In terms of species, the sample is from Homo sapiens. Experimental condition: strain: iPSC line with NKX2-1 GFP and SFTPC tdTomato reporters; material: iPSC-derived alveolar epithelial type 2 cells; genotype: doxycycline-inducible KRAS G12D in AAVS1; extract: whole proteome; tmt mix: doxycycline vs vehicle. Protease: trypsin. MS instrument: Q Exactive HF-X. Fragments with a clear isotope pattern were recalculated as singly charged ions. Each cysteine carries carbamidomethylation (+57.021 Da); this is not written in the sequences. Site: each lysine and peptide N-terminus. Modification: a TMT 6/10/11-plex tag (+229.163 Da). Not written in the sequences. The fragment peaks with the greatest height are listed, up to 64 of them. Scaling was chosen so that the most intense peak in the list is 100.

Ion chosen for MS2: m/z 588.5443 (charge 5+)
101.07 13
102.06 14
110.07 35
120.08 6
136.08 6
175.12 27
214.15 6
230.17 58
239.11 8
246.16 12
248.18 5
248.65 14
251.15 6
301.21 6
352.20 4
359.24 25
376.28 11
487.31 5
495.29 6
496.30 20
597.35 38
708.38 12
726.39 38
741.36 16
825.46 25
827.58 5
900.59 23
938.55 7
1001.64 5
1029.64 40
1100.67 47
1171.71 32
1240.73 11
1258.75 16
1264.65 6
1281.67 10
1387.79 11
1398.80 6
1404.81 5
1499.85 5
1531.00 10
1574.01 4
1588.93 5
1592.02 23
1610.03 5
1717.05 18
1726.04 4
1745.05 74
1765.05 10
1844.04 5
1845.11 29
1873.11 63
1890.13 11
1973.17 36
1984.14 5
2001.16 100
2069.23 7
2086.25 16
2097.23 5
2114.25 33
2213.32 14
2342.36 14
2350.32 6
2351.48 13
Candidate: ALEKEAASEKQQLVETHLAR
Assignment confidence: almost certain, 99%
Mods: only the fixed ones; Theoretical neutral mass: 2937.6856 Da; Precursor mass error: -0.2 ppm; Matched intensity: 83%; Protein match: Amyloid beta precursor like protein 2 (APLP2, Q06481); Taxon: Homo sapiens; Observed mass: 2937.685 Da; Stretches of unproven order: L2-K4
Peak assignments:
101.07 13 imm Q
102.06 14 imm E
110.07 35 imm H
120.08 6 ?
136.08 6 ?
175.12 27 y1
214.15 6 ?
230.17 58 whole tag
239.11 8 internal TH
246.16 12 y2
248.18 5 ?
248.65 14 y4^2
251.15 6 internal HL
301.21 6 b1
352.20 4 internal THL
359.24 25 y3
376.28 11 ?
487.31 5 internal EK
495.29 6 ?
496.30 20 y4
597.35 38 y5
708.38 12 y6-18
726.39 38 y6
741.36 16 ?
825.46 25 y7
827.58 5 ?
900.59 23 b4
938.55 7 y8
1001.64 5 a5
1029.64 40 b5
1100.67 47 b6
1171.71 32 b7
1240.73 11 b8-18
1258.75 16 b8
1264.65 6 ?
1281.67 10 ?
1387.79 11 b9
1398.80 6 ?
1404.81 5 ?
1499.85 5 ?
1531.00 10 ?
1574.01 4 ?
1588.93 5 ?
1592.02 23 ?
1610.03 5 ?
1717.05 18 a10
1726.04 4 ?
1745.05 74 b10
1765.05 10 ?
1844.04 5 ?
1845.11 29 a11
1873.11 63 b11
1890.13 11 ?
1973.17 36 a12
1984.14 5 b12-17
2001.16 100 b12
2069.23 7 ?
2086.25 16 a13
2097.23 5 b13-17
2114.25 33 b13
2213.32 14 b14
2342.36 14 b15
2350.32 6 ?
2351.48 13 ?